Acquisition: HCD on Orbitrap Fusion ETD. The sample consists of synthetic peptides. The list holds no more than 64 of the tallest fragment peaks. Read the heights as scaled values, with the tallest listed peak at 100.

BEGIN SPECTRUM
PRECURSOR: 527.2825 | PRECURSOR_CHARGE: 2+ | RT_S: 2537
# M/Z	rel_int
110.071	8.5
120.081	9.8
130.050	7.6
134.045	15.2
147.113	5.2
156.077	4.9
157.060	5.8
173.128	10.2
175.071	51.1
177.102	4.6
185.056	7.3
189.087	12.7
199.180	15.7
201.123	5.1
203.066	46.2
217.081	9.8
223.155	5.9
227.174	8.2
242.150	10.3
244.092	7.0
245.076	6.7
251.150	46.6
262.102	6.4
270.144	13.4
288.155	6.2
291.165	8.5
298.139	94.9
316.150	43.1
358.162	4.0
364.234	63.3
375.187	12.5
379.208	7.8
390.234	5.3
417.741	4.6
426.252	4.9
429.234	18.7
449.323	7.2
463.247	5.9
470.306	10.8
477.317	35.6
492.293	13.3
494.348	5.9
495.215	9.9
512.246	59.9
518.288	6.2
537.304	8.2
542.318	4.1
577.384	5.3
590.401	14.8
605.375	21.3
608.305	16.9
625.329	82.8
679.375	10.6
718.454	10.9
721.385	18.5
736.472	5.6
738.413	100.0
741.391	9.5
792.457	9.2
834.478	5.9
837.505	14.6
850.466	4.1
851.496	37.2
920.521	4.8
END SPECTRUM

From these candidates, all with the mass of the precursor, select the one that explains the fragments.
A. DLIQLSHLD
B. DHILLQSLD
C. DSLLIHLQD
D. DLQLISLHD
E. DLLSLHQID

C, sequence DSLLIHLQD.

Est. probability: 0.99
Marked peaks: 738.413 (y6+) | 298.139 (b3-H2O+) | 625.329 (y5+) | 364.234 (int. LIH) | 512.246 (y4+) | 175.071 (a2+) | 251.150 (int. IH) | 203.066 (b2+) | 316.150 (b3+) | 851.496 (y7+) | 477.317 (int. LLIH) | 429.234 (b4+) | 721.385 (y6-NH3+) | 608.305 (y5-NH3+) | 199.180 (int. LL-CO) | 134.045 (y1+) | 492.293 (int. IHLQ) | 375.187 (y3+) | 679.375 (b6+) | 242.150 (int. LQ) | 173.128 (int. SL-CO) | 495.215 (y4-NH3+) | 792.457 (b7+) | 110.071 (imm. H) | 227.174 (int. LL) | 379.208 (int. HLQ) | 185.056 (b2-H2O+) | 244.092 (y2-H2O+) | 245.076 (y2-NH3+) | 262.102 (y2+) | 288.155 (a3+) | 834.478 (y7-NH3+) | 223.155 (int. IH-CO) | 201.123 (int. SL) | 426.252 (y7++) | 920.521 (b8+) | 417.741 (y7-NH3++) | 542.318 (b5+) | 358.162 (y3-NH3+)